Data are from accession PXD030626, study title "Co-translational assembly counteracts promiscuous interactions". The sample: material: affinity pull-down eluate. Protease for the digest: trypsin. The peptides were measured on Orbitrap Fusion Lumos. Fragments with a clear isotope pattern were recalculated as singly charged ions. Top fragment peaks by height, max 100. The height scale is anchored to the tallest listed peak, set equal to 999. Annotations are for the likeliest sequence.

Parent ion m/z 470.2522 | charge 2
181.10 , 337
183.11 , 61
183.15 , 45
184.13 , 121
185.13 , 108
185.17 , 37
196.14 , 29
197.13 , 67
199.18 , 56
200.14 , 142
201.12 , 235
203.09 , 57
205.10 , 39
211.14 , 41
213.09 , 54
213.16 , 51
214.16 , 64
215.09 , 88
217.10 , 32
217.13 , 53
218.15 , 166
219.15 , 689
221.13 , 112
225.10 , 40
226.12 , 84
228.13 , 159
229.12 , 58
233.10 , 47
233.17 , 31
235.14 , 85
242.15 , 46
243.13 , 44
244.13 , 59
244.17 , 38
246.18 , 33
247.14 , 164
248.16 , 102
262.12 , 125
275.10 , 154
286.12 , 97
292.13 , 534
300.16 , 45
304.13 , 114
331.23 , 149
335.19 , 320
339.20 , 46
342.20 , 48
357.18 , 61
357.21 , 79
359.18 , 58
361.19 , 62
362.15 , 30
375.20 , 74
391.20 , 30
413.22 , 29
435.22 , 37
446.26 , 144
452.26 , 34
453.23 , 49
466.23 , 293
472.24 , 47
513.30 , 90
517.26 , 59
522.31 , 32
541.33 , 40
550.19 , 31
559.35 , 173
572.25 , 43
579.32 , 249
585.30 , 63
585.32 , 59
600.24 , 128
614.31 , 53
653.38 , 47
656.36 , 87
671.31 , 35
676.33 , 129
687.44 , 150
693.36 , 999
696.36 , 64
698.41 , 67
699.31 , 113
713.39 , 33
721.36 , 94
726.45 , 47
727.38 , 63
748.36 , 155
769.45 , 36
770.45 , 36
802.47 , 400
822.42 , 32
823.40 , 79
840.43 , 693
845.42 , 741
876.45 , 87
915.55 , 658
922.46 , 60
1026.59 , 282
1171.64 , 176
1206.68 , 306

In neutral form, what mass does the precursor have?
938.490 Da; that is (m/z − 1.00728) times 2.

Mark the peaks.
{"a2": 219.15, "b2": 247.14, "y2": 248.16, "y3": 335.19, "internal NLM": 359.18, "b3": 361.19, "internal FNL": 375.20, "y4": 466.23, "y5": 579.32, "y6-17": 676.33, "y6": 693.36, "y7-18": 822.42, "y7-17": 823.40, "y7": 840.43}

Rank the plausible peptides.
VFNLMSTK
Conf.: 99%
Next best: none found

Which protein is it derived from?
General negative regulator of transcription subunit 1 (CDC39, P25655), residues 257 to 264.

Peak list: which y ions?
y2, y3, y4, y5, y6 and y7.

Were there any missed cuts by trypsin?
Missed cleavages: none.

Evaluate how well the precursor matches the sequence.
The calculated m/z is 470.2520, so the error is +0.3 ppm.